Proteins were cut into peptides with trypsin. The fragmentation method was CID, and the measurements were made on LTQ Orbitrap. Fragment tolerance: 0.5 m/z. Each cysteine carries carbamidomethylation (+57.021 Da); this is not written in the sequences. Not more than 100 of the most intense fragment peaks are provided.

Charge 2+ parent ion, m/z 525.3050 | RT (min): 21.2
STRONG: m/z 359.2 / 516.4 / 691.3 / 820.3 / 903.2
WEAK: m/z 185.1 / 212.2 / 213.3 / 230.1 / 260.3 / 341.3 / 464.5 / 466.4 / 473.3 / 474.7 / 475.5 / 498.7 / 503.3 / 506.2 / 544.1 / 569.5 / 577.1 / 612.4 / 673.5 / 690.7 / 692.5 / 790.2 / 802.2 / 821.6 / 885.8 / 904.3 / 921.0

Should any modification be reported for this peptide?
None.

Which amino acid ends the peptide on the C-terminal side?
Residue: lysine (K).

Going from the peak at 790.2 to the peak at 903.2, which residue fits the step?
A residue mass of 113.1, that of leucine or isoleucine (L/I), matches the observed gap of 113.0.

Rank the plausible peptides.
TKEFANVLK (99%)

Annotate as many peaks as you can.
b2-H2O+ = 212.2; b2+ = 230.1; y3+ or b3+ = 359.2; y4+ = 473.3; y8++ = 474.7; b4+ = 506.2; prec-H2O++ = 516.4; y6+ or b6+ = 691.3; b7+ = 790.2; y7-H2O+ = 802.2; y7+ = 820.3; b8+ = 903.2; b8+ isotope = 904.3

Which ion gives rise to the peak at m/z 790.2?
m/z 790.2 corresponds to b7+, i.e. the first 7 residues (TKEFANV), charge 1+.

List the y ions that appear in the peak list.
y4, y7 and y8.

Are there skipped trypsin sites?
1, C-terminal to K2.